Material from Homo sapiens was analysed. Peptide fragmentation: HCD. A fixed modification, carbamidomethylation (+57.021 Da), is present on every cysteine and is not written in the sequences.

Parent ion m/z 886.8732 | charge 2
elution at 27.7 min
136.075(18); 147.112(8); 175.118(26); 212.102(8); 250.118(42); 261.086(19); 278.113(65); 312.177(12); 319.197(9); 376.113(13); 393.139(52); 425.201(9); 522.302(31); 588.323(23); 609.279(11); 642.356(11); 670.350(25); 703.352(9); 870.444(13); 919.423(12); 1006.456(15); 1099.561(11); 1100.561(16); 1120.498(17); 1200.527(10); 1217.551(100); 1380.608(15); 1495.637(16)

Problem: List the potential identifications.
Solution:
1) NYDYPNSSEDYIHR, very likely

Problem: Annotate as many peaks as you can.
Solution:
* 1217.551 = y(10)
* 278.113 = b(2)
* 393.139 = b(3)
* 250.118 = a(2)
* 175.118 = y(1)
* 588.323 = y(4)
* 261.086 = b(2)-17
* 136.075 = immonium Y
* 1120.498 = y(9)
* 1495.637 = y(12)
* 1380.608 = y(11)
* 1006.456 = y(8)
* 376.113 = b(3)-17
* 919.423 = y(7)
* 312.177 = y(2)
* 609.279 = y(10)^2+
* 1200.527 = y(10)-17
* 703.352 = y(5)
* 212.102 = PN internal

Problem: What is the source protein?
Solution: Probable ATP-dependent RNA helicase DDX5 (DDX5, P17844), residues 415 to 428.